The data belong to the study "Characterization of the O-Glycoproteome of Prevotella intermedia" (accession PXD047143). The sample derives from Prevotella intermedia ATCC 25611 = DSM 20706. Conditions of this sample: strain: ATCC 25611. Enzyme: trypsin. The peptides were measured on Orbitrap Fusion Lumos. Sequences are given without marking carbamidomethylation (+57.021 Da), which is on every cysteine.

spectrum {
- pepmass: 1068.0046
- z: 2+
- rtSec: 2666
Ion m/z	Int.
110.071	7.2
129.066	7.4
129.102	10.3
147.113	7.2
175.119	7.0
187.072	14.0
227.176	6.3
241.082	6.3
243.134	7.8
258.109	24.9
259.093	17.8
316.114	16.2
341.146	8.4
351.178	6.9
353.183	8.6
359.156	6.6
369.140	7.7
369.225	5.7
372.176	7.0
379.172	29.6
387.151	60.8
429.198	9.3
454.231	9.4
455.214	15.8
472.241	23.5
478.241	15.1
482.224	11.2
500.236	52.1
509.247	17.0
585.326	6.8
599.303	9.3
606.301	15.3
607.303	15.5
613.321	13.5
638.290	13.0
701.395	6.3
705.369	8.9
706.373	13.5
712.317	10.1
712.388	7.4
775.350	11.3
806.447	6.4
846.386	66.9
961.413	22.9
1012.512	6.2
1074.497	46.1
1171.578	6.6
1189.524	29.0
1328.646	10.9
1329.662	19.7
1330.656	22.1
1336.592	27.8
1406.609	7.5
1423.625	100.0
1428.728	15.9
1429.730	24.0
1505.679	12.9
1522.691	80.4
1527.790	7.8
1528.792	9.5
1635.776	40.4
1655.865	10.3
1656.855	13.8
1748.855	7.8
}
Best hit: AGEEIIVSFDIDAHEYNGR
Reliability: 99%
Mods: none
Share of listed intensity explained: 71%
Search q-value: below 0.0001
Observed mass: 2133.995 Da
Stretches of unproven order: A1-G2, Y16-G18
Annotated peaks: Imm-H at 110.071 | b2 at 129.066 | y1 at 175.119 | int GE at 187.072 | int II at 227.176 | int EE-H2O at 241.082 | int EI at 243.134 | b3 at 258.109 | int EE at 259.093 | int GEE at 316.114 | a4 at 359.156 | b4-H2O at 369.140 | int EEI at 372.176 | b4 at 387.151 | int GEEI at 429.198 | a5 at 472.241 | b5-H2O at 482.224 | b5 at 500.236 | y4 at 509.247 | a6 at 585.326 | b6 at 613.321 | y5 at 638.290 | y12^2 at 712.317 | b7 at 712.388 | y6 at 775.350 | y7 at 846.386 | y8 at 961.413 | y9 at 1074.497 | y10 at 1189.524 | y11 at 1336.592 | y12-NH3 at 1406.609 | y12 at 1423.625 | y13-NH3 at 1505.679 | y13 at 1522.691 | y14 at 1635.776 | y15 at 1748.855